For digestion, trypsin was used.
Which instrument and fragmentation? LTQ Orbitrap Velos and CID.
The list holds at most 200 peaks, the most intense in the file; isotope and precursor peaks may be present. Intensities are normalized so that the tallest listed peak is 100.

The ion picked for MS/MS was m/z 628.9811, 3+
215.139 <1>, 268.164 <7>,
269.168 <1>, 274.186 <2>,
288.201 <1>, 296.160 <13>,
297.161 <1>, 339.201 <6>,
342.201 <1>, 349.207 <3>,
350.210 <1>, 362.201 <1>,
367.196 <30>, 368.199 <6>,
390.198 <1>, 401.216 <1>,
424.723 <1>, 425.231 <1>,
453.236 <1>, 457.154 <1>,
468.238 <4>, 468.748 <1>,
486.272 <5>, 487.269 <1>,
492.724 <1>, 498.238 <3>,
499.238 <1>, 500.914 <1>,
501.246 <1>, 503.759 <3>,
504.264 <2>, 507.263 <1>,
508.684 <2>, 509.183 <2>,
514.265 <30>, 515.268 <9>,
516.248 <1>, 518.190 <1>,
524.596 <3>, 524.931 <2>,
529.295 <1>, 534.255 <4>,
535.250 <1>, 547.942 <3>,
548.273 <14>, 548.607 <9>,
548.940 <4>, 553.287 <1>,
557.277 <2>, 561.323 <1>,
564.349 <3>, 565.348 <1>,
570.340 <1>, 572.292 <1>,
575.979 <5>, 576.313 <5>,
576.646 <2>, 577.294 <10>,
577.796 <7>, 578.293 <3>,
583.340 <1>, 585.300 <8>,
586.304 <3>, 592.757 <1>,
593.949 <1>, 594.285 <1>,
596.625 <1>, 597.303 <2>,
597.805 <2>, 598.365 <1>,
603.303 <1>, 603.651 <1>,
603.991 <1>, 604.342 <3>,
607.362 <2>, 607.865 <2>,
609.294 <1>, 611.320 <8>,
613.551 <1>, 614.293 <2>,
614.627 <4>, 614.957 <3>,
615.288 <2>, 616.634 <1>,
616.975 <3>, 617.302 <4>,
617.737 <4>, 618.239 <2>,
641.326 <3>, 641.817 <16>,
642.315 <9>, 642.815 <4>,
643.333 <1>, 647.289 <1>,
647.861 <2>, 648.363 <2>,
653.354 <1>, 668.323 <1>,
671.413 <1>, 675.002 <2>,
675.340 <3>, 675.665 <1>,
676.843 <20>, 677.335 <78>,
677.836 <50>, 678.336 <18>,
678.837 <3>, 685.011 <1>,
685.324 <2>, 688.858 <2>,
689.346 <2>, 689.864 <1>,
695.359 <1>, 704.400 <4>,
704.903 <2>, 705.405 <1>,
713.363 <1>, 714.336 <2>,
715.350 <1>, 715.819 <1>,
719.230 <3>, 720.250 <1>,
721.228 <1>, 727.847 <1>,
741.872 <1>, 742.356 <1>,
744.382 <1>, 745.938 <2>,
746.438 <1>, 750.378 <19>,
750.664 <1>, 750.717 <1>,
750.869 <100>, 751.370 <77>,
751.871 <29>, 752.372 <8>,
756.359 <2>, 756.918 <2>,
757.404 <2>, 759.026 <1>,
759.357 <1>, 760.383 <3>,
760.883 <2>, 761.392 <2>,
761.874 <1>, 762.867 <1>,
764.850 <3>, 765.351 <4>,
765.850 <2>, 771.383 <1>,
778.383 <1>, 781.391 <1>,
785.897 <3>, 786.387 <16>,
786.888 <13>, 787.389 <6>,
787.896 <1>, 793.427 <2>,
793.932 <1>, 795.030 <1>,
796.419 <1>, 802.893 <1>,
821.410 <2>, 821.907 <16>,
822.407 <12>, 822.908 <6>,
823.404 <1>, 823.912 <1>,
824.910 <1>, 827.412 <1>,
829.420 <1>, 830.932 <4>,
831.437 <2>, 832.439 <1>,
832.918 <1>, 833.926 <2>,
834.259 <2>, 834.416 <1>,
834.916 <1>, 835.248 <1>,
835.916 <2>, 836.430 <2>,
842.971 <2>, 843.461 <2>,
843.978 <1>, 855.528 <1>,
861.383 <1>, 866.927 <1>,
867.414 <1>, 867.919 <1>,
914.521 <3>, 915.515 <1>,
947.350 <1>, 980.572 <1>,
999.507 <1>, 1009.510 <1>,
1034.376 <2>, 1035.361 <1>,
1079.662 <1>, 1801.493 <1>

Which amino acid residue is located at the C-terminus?
Arginine, written R.

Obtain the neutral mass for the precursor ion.
A neutral mass of 1883.921 Da follows from (m/z − 1.00728) × 3.

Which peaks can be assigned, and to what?
424.72,y7 2+
468.24,y8 2+
503.76,y9 2+
577.29,y10 2+
641.82,y11 2+
677.34,y12 2+
750.87,y13 2+
786.39,y14 2+
524.60,y14 3+
821.91,y15 2+
548.27,y15 3+
668.32,y12-H2O 2+
741.87,y13-H2O 2+
742.36,y13-NH3 2+
296.16,b3-H2O
367.20,b4-H2O
514.27,b5-H2O
585.30,b6-H2O
714.34,b7-H2O
215.14,a2
297.16,b3-H2O 13C
368.20,b4-H2O 13C
504.26,y9 2+ 13C
515.27,b5-H2O 13C
524.93,y14 3+ 13C
548.61,y15 3+ 13C
548.94,y15 3+ 13C2
577.80,y10 2+ 13C
578.29,y10 2+ 13C2
586.30,b6-H2O 13C
642.32,y11 2+ 13C
642.82,y11 2+ 13C2
677.84,y12 2+ 13C
678.34,y12 2+ 13C2
678.84,y12 2+ 13C3
751.37,y13 2+ 13C
751.87,y13 2+ 13C2
752.37,y13 2+ 13C3
786.89,y14 2+ 13C
787.39,y14 2+ 13C2
787.90,y14 2+ 13C3
822.41,y15 2+ 13C
822.91,y15 2+ 13C2
823.40,y15 2+ 13C3

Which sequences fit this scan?
ELAAFAQ(deam)FASDLDKTTR - almost certain